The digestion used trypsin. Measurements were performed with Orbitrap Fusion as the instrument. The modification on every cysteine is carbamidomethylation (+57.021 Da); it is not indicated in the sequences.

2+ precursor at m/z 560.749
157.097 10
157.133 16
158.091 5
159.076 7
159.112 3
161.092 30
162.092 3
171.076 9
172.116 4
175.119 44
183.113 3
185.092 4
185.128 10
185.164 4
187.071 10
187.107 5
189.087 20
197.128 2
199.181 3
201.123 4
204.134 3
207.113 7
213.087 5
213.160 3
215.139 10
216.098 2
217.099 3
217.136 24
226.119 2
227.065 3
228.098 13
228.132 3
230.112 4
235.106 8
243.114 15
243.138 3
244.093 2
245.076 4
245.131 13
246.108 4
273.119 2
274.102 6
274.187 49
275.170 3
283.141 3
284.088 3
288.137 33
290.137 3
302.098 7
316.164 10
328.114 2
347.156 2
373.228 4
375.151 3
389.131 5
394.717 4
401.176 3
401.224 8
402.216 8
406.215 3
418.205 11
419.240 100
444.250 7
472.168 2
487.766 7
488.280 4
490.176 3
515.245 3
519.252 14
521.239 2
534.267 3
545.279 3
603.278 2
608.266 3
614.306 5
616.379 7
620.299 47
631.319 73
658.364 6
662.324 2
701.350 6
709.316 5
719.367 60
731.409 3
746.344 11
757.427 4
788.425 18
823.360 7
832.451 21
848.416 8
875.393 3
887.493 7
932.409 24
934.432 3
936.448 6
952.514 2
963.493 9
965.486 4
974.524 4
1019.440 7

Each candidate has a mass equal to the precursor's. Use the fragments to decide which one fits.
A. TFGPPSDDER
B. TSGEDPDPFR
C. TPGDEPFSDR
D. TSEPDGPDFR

TSGEDPDPFR, labeled B.

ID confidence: high
Ions assigned: 419.240 (y3); 631.319 (y5); 175.119 (y1); 161.092 (a2); 932.409 (y8); 189.087 (b2); 228.098 (b3-H2O); 746.344 (y6); 316.164 (y5++); 171.076 (b2-H2O); 402.216 (y3-NH3); 302.098 (int(GED)); 1019.440 (y9); 274.102 (int(SGE)); 389.131 (int(SGED)); 158.091 (y1-NH3); 246.108 (b3); 875.393 (y7); 490.176 (b5); 534.267 (y4); 375.151 (b4); 284.088 (int(GED-H2O)); 347.156 (a4); 472.168 (b5-H2O); 328.114 (int(DPD))
Probably co-isolated: GVMIVTTGADR/2 at m/z 560.29, with 157.097 (b2); 288.137 (b3); 401.224 (b4); 418.205 (y4); 519.252 (y5); 620.299 (y6); 719.367 (y7); 832.451 (y8); 963.493 (y9)